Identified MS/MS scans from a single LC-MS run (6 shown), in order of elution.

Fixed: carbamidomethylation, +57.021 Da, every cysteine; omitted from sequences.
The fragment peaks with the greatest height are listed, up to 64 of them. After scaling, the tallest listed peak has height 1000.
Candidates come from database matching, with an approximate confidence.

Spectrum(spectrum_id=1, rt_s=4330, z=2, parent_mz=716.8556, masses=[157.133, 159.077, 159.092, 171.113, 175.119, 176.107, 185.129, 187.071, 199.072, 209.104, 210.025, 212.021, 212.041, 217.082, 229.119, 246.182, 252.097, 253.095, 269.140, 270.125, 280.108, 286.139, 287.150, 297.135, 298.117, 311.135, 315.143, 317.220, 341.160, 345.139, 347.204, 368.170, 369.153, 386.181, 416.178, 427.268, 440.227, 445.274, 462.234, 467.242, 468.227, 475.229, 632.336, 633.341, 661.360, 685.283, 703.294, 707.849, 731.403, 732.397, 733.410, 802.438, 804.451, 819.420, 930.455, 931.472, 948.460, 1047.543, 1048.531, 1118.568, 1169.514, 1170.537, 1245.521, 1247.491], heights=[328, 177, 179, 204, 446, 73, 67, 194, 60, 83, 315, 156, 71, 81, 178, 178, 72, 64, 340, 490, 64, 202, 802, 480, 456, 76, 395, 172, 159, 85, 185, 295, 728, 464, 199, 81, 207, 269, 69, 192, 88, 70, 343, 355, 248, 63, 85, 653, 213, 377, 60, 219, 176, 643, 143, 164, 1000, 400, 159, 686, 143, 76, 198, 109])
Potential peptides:
1. QWAVESASEQAVK (prob. 99%)
Observed mass: 1431.697 Da
Assignments: {"y9": 948.46, "a2": 287.15, "b3-NH3": 369.15, "y11": 1118.57, "p-H2O++": 707.85, "y8": 819.42, "b2-H2O": 297.14, "b3": 386.18, "b2-NH3": 298.12, "y10": 1047.54, "b2": 315.14, "y7": 732.40, "b3-H2O": 368.17, "y4": 445.27, "y6": 661.36, "internal-AV": 171.11, "internal-ASEQ": 416.18, "b4-H2O": 467.24, "immonium W": 159.09, "internal-VE": 229.12, "y2": 246.18, "internal-SA": 159.08, "y3": 317.22, "y9-H2O": 930.46, "b11-H2O": 1169.51, "b4-NH3": 468.23, "internal-SEQ": 345.14, "y4-H2O": 427.27, "internal-ES": 217.08, "internal-ES-H2O": 199.07}

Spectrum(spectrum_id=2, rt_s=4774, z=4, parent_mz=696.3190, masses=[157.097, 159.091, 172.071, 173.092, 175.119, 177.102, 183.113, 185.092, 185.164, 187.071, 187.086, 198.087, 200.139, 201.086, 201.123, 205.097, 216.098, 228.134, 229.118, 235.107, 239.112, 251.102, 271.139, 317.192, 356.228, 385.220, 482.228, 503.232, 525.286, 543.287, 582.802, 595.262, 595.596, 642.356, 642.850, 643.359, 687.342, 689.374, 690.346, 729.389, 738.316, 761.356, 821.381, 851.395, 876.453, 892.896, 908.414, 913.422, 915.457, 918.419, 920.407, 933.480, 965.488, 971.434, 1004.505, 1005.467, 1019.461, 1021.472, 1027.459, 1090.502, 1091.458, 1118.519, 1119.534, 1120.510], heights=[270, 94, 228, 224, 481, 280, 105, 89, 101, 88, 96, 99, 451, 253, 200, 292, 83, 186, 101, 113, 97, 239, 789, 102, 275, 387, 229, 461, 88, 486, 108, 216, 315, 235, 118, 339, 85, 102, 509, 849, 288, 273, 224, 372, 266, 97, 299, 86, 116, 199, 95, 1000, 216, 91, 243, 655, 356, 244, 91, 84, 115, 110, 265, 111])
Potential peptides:
1. VGNIDYAEAHEGYSGNTAGFSVSAHTK (prob. 90%)
Observed mass: 2781.247 Da
Assignments: {"y9": 933.48, "y7": 729.39, "b3": 271.14, "y5": 543.29, "y3": 385.22, "b2": 157.10, "y8": 876.45, "y10": 1004.51, "y6": 642.36, "b5-NH3": 482.23, "y9-H2O": 915.46, "b22++": 1120.51, "b20++": 1027.46, "y5-H2O": 525.29}

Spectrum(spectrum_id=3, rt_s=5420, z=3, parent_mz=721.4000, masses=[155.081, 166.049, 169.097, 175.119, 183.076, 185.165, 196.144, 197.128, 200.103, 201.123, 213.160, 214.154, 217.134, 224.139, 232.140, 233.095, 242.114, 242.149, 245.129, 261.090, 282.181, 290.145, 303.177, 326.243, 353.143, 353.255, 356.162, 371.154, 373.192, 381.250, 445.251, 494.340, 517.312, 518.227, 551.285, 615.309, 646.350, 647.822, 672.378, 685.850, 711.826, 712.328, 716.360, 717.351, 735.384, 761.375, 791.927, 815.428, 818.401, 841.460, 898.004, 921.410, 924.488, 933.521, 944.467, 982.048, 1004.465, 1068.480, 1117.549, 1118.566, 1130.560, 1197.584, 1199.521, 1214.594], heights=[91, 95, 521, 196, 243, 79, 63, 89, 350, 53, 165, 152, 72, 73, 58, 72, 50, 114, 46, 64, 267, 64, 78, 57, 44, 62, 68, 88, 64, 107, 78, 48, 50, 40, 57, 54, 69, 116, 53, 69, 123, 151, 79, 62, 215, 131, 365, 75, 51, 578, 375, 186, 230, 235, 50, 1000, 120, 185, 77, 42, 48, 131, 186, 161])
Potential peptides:
1. AQPAIVLVRPQMGENIGAAAR (prob. 99%)
Observed mass: 2161.178 Da
Assignments: {"y19++": 982.05, "y16++": 841.46, "internal-PA": 169.10, "y17++": 898.00, "y15++": 791.93, "b2": 200.10, "internal-PAI": 282.18, "b2-NH3": 183.08, "y18++": 933.52, "y14++": 735.38, "y1": 175.12, "internal-IV": 213.16, "y12": 1214.59, "internal-IGA": 242.15, "internal-PAIV": 381.25, "internal-IV-CO": 185.17, "y5": 445.25, "y11": 1117.55, "y13++": 685.85, "internal-IVL": 326.24, "y7": 672.38}

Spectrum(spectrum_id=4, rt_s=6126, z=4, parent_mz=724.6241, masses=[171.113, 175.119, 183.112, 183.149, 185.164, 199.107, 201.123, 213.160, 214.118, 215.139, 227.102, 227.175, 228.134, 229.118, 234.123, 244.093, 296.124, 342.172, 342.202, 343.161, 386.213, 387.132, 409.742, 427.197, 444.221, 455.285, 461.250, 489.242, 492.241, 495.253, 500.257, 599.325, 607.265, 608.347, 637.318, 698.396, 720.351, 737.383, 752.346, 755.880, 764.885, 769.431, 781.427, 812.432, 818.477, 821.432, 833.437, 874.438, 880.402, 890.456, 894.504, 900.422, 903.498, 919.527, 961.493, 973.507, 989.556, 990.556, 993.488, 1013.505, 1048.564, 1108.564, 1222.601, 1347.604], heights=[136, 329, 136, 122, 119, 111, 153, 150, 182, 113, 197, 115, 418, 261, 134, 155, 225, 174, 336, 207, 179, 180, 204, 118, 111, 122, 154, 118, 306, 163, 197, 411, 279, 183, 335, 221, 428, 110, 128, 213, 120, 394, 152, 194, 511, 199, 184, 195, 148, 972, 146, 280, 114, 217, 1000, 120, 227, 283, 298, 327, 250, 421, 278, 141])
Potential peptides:
1. GADVIVLDHHLGAETLPECVAVVNPNR (prob. 90%)
Observed mass: 2894.467 Da
Assignments: {"y5": 599.33, "y7": 769.43, "y1": 175.12, "y6": 698.40, "b15-H2O++": 755.88, "b4": 343.16, "b16++": 821.43, "y4": 500.26, "b16-H2O++": 812.43, "y3": 386.21, "b3": 244.09, "b15++": 764.89}
Probable second peptide in the scan: LNNFAGLLDSTER (2+, m/z 725.37): b2 228.13, b4 489.24, y4 492.24, y5 607.27, y6 720.35, y7 833.44, y8 890.46, y9 961.49, y10 1108.56, y11 1222.60

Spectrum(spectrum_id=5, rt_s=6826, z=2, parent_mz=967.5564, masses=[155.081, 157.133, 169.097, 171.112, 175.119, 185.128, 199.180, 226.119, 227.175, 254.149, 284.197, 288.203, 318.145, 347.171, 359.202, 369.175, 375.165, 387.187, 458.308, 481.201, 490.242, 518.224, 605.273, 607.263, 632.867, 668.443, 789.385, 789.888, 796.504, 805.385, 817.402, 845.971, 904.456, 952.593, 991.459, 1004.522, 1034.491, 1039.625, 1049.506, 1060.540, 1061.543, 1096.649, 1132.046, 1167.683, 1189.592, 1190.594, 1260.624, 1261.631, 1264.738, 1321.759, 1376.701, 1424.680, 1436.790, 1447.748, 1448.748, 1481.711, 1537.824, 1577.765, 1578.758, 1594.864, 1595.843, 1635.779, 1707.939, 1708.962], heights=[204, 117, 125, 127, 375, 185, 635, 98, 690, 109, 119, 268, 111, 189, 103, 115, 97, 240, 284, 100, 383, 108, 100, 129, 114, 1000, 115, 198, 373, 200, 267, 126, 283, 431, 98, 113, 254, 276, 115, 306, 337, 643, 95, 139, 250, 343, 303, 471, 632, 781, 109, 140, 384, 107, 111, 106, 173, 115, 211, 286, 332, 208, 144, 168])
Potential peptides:
1. IILGTDGPAGSGVQPLGILR (prob. 99%)
Observed mass: 1933.098 Da
Assignments: {"y6": 668.44, "y14": 1321.76, "b2": 227.18, "y11": 1096.65, "a2": 199.18, "y13": 1264.74, "y9": 952.59, "y15": 1436.79, "y1": 175.12, "y7": 796.50, "y17": 1594.86, "y4": 458.31, "y10": 1039.63, "y2": 288.20, "internal-LGTD": 387.19, "internal-GP": 155.08, "y16": 1537.82, "y18": 1707.94, "y12": 1167.68, "internal-LG": 171.11, "internal-PA": 169.10, "internal-ILG": 284.20, "y13++": 632.87, "internal-QP": 226.12}
Probable second peptide in the scan: LAIGPGYAEGVVSLDMSPR (2+, m/z 966.50): b2 185.13, y3 359.20, y4 490.24, y5 605.27, y7 805.39, y8 904.46, y10 1060.54, y11 1189.59, y12 1260.62, y15 1577.77

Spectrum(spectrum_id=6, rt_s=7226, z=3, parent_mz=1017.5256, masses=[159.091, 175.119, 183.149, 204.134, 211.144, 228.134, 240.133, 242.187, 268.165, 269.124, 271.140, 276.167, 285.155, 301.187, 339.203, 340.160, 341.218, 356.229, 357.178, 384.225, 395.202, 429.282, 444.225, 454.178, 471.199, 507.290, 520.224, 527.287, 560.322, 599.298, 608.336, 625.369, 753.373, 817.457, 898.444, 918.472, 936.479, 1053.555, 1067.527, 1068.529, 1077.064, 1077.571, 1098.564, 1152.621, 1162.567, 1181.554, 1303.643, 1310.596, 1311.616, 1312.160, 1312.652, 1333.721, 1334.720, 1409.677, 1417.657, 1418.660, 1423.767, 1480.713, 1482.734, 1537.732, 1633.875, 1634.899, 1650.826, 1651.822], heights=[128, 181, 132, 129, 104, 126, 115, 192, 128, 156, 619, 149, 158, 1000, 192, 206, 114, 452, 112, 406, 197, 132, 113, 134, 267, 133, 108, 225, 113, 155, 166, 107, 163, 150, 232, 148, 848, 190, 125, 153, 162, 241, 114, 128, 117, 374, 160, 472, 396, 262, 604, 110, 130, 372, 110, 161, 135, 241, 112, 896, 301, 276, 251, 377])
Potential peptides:
1. ADIKPGNAMPFSGMPIGTIVHNIEMKPGK (prob. 90%)
Observed mass: 3049.555 Da
Assignments: {"y3": 301.19, "y25++ iso1": 1312.65, "internal-PGNAM": 471.20, "y25++": 1312.16, "y20++ iso1": 1077.57, "b9": 898.44, "internal-PGNA": 340.16, "y9": 1053.56, "y20++": 1077.06, "b14 iso1": 1418.66, "y25-NH3++": 1303.64, "internal-PGN": 269.12, "y15++": 817.46, "y13": 1423.77, "b5-H2O": 507.29, "y4": 429.28, "y2": 204.13, "y10": 1152.62, "internal-PIG": 268.17, "y5": 560.32, "internal-NIE": 357.18, "b14": 1417.66, "internal-PFSGM": 520.22}

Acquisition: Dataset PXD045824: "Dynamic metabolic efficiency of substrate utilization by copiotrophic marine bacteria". Organisms in this study: Alteromonas macleodii and Ruegeria pomeroyi DSS-3. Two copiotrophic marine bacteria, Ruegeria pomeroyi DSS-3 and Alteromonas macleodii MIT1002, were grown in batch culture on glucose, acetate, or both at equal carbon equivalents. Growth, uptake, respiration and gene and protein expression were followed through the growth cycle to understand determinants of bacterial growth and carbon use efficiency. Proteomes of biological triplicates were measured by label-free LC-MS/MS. Protein extracts, tryptic digest; trap and C18 Reprosil-Gold nanoLC column, 190 min formic acid/acetonitrile gradient; Orbitrap Fusion, orbitrap MS1 at 240000 resolution, data-dependent ion-trap MS/MS, label-free. Sample conditions: strain: DSS-3; material: cells; medium: acetate. Proteins were cut into peptides with trypsin. Spectra were acquired on Orbitrap Fusion.